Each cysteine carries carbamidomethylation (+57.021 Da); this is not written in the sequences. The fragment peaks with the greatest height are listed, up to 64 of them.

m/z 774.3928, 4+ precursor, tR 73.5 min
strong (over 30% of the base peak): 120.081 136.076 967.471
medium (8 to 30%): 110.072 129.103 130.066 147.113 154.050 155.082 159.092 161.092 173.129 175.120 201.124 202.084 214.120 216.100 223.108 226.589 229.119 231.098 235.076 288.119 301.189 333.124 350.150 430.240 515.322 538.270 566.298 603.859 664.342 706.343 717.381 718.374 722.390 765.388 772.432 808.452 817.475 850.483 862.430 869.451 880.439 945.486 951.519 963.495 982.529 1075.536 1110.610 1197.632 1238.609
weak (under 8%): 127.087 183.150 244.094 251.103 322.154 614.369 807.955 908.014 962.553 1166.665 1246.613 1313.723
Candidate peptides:
  YSVEQVGVTVEFYGGELNGVSYSDPATVK: 0.90
PTMs: none
Calculated monoisotopic mass: 3093.4819 Da
Error: +19.4 ppm
Explained intensity: 40%
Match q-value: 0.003
Protein: Photosystem II CP47 reaction center protein (psbB, P56777)
Location: 390-418
Organism: Arabidopsis thaliana
Neutral mass: 3093.542 Da
Annotation: 120.081 is imm F | 129.103 is y1-18 | 136.076 is imm Y | 147.113 is y1 | 201.124 is y4-17^2 | 223.108 is a2 | 244.094 is internal GGE | 251.103 is b2 | 515.322 is y5 | 706.343 is b6 | 717.381 is y7 | 862.430 is b8 | 880.439 is y8 | 945.486 is b9-18 | 963.495 is b9 | 967.471 is y9

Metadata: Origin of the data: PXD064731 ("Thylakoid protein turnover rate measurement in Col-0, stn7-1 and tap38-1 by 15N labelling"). Sample: Arabidopsis thaliana. Thylakoid proteins reduced (TCEP), alkylated (iodoacetamide), trypsin in-solution digest, C18 desalting; nano-LC (Ultimate 3000, PepMap C18) on Orbitrap Exploris 240 with a long acetonitrile gradient; 15N metabolic labelling for turnover. Sample conditions: strain: Col-0; genotype: wild type; treatment: 15N metabolic labelling. Protein cleavage by trypsin. Peptides were fragmented with HCD and the spectra were recorded on Orbitrap Exploris 240.